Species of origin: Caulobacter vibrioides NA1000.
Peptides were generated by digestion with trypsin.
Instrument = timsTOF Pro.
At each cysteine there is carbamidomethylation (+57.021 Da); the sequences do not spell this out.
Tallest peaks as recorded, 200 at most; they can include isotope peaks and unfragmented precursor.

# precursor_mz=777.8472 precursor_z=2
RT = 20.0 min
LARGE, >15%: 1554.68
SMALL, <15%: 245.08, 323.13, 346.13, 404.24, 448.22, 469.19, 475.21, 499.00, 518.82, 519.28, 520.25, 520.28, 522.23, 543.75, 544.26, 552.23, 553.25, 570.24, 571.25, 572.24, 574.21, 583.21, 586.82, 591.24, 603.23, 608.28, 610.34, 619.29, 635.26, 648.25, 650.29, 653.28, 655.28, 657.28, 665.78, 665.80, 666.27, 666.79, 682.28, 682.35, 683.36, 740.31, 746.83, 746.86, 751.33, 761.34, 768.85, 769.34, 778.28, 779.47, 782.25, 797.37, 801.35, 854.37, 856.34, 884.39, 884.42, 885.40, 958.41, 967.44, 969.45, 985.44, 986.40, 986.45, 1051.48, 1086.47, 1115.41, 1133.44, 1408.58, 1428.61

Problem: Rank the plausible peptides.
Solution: [Gln->pyro-Glu]-QIEDTTSDYDKEK, secure

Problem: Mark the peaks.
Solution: 1554.68 (precursor+), 985.44 (y8+), 552.23 (b5-H2O+), 986.45 (y8+ isotope), 469.19 (b4+), 797.37 (y6+), 665.78 (y11++), 768.85 (precursor-H2O++), 570.24 (b5+), 653.28 (b6-H2O+), 543.75 (y9++), 657.28 (y11-NH3++), 571.25 (b5+ isotope), 544.26 (y9++ isotope), 1408.58 (b12+), 967.44 (y8-H2O+), 682.35 (y5+), 404.24 (y3+), 519.28 (y4+), 884.39 (y7+), 740.31 (b7-H2O+), 1133.44 (b10-H2O+)

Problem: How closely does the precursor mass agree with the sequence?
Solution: The calculated value is m/z 777.8439, and the resulting error is +4.2 ppm.

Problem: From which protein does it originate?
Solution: Chaperonin GroEL (groEL, B8H163), residues 352 to 364.

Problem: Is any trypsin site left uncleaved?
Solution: Total missed: 1 (after K11).

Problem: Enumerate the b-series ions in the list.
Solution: b4, b5 and b12.